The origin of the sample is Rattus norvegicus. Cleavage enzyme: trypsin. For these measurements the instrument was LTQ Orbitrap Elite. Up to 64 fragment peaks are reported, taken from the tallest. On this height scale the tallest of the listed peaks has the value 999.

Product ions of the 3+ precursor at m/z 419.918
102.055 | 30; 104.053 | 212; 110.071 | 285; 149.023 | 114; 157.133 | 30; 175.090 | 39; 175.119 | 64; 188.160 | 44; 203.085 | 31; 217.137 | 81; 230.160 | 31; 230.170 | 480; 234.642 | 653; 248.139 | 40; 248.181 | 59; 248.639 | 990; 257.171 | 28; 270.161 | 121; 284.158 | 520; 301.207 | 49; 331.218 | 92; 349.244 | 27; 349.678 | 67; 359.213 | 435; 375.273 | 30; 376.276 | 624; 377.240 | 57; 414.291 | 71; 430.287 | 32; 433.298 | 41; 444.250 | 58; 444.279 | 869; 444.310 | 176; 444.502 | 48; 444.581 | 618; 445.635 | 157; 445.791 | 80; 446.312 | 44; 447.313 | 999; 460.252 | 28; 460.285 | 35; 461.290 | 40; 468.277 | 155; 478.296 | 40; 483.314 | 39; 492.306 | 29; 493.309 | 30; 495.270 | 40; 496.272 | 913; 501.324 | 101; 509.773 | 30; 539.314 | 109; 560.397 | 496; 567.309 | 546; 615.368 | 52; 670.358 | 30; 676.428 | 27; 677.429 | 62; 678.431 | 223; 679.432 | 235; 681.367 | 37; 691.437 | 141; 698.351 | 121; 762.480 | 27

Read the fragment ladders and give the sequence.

The uncharged mass of the precursor at m/z 419.918 (3+) is 1256.732 Da.

Starting from water plus a proton (19.018), the y series reads from the C-terminus:
y1 376.276: +357.258 = K(+229.16)
y2 447.313: +71.037 = A
y3 560.397: +113.084 = L/I
y4 691.437: +131.040 = M
y5 762.480: +71.043 = A
The gap from the last y ion to the whole peptide (MH+) is 495.26, which corresponds to possibly E + H, after taking off the terminal +229.16

Series: b; read from: N-terminus; start: a proton (1.007):
b1 359.213: +358.206 = E with the terminal +229.16
b2 496.272: +137.059 = H
b3 567.309: +71.037 = A
b4 698.351: +131.042 = M
What is left from the last b ion to MH+ less water: 541.38 = residues not identified by this step

The match is (tmt)-EHAMLAK(tmt) (calculated mass 1256.732 Da). The masses do not tell L from I, so that choice is not read from the ladders.

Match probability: 99%
Assigned peaks: immonium E at 102.06 | immonium M at 104.05 | immonium H at 110.07 | internal AM-28 at 175.09 | internal AM at 203.09 | intact tag at 230.17 | b2^2 at 248.64 | b3^2 at 284.16 | a1 at 331.22 | b4^2 at 349.68 | b1 at 359.21 | y1 at 376.28 | y2-17 at 430.29 | y2 at 447.31 | a2 at 468.28 | b2 at 496.27 | a3 at 539.31 | y3 at 560.40 | b3 at 567.31 | a4 at 670.36 | y4 at 691.44 | b4 at 698.35 | y5 at 762.48